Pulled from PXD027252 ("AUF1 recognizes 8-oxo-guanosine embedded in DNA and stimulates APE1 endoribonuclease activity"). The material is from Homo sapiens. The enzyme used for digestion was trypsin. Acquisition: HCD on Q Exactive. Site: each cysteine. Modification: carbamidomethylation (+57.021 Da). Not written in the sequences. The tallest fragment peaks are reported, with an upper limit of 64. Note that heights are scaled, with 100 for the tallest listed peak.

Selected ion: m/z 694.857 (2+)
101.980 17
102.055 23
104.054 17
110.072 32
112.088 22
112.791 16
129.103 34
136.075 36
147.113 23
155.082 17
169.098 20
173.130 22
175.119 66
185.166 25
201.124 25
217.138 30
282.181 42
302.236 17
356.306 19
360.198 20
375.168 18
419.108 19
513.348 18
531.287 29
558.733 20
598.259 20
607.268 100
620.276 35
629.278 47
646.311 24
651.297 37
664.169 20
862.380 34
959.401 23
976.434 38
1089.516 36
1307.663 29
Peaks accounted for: [(102.055, "imm E"), (112.088, "imm R-NH3"), (173.130, "a2"), (175.119, "y1"), (201.124, "b2"), (282.181, "b3-H2O"), (531.287, "y4"), (629.278, "y5-NH3"), (646.311, "y5"), (862.380, "y7"), (959.401, "y8-NH3"), (976.434, "y8"), (1089.516, "y9")]
First choice: LSVLNSEDELNR
Assignment confidence: 0.99
Monoisotopic mass: 1387.6943 Da
Intensity explained: 40%
Backbone bonds with an ion: 7 of 11
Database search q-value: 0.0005
Residues the ladder does not order: L1-S2, S6-E7, E9-N11